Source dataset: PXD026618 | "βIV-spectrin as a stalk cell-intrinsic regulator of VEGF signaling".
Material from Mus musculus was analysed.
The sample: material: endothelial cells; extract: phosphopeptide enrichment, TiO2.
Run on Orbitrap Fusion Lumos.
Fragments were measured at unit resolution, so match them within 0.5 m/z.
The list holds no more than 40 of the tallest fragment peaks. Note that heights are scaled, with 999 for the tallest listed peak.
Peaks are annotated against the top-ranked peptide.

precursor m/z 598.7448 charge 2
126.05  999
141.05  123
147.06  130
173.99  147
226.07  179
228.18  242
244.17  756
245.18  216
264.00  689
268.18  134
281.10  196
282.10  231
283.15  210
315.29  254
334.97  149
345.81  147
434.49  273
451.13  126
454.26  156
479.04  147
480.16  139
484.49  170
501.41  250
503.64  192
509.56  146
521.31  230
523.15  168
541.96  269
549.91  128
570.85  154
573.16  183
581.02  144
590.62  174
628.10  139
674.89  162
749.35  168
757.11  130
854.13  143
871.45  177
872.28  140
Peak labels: 147.06 = y(1); 244.17 = y(2); 315.29 = y(3); 573.16 = y(5); 228.18 = b(2); 871.45 = y(8)-98; 264.00 = b(5)-98^2+; 549.91 = p-98^2+
Proposed peptides:
1) GK[Acetyl]NS[Phospho]DEEAPK 90%
2) [Acetyl]-GKNS[Phospho]DEEAPK 10%
Formula: C45H74N13O23P | Precursor error: -0.6 ppm | Matched intensity: 29% | Bond coverage: 5 of 9 | Organism: Mus musculus | Order not fixed by the main ion series: G1-K2, N3-D5